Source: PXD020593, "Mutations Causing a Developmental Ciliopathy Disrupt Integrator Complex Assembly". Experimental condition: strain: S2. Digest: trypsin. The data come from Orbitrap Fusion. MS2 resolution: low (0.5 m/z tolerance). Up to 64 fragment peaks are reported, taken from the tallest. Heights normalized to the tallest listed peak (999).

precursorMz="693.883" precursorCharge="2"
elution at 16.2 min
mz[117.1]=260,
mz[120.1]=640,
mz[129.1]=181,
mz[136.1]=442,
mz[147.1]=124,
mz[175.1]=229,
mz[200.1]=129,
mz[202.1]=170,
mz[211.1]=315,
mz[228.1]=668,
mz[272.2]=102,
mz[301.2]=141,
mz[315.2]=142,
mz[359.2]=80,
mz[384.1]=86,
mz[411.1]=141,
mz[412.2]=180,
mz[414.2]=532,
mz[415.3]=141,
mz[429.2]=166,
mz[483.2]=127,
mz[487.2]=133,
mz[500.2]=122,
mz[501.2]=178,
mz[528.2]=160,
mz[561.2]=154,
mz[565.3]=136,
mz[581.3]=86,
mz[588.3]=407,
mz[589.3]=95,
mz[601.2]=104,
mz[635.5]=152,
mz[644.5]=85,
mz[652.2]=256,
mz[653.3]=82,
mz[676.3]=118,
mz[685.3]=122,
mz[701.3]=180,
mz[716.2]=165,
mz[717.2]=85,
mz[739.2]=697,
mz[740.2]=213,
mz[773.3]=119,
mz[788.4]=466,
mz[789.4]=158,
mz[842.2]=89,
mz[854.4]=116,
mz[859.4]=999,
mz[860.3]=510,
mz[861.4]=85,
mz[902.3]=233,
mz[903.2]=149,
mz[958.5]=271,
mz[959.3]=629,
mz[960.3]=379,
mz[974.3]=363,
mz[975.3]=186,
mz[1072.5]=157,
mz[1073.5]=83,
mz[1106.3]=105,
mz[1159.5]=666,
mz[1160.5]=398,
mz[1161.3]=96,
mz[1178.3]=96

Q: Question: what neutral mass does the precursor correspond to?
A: 1385.751 Da, obtained as 2 × (m/z − 1.00728).

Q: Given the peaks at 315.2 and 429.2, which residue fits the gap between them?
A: A difference of 114.0 is observed; it matches asparagine (N), residue mass 114.0.

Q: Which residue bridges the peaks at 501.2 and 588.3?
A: Measured gap 87.1 versus residue mass 87.0: a match to serine (S).

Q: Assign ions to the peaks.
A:
ion	m/z
y1-H2O	129.1
y1	147.1
a2	200.1
b2-NH3	211.1
b2	228.1
b3	315.2
b4-H2O	411.1
b4-NH3	412.2
y4	414.2
y4 M+1	415.3
b4	429.2
y5-H2O	483.2
a5	500.2
y5	501.2
b5	528.2
b6-H2O	581.3
y6	588.3
y6 M+1	589.3
y13++	644.5
y7	701.3
y8	788.4
y8 M+1	789.4
y9	859.4
y9 M+1	860.3
y10	958.5
y11	1072.5
y11 M+1	1073.5
y12	1159.5
y12 M+1	1160.5

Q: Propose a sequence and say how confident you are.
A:
* VQSNVASISSPAVK	0.99